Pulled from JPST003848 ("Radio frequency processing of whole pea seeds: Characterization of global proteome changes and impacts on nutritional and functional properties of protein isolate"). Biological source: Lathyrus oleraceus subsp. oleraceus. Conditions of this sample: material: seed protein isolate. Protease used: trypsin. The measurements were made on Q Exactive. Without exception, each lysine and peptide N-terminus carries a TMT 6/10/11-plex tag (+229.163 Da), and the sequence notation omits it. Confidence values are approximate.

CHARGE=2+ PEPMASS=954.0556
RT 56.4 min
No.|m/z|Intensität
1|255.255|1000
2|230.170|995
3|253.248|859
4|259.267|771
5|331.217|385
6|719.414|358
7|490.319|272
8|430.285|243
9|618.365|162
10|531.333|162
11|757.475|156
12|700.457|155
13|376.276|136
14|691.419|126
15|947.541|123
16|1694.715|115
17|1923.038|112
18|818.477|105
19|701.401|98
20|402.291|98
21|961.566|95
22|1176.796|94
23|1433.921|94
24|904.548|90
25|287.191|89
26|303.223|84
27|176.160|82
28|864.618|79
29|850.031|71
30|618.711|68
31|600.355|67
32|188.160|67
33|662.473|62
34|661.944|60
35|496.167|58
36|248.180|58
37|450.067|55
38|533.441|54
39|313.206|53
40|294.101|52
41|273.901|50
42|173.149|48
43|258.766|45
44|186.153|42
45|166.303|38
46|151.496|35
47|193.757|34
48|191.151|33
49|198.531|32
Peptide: TVTSTVQGFGPINK (firm, 99%)
PTMs: only the fixed ones | Calculated monoisotopic mass: 1906.0930 Da | Error: +1.9 ppm | Explained intensity: 46% | Cleavages seen: 12 of 13 | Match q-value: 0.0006 | Taxon: Pisum sativum | Neutral mass: 1906.097 Da | Order taken from the database: P11-I12
Fragment annotation: 376.276 (y1+); 490.319 (y2+); 700.457 (y4+); 757.475 (y5+); 904.548 (y6+); 961.566 (y7+); 331.217 (b1+); 430.285 (b2+); 531.333 (b3+); 618.365 (b4+); 719.414 (b5+); 818.477 (b6+); 600.355 (b4-H2O+); 701.401 (b5-H2O+); 303.223 (a1+); 402.291 (a2+); 691.419 (a5+); 230.170 (intact tag)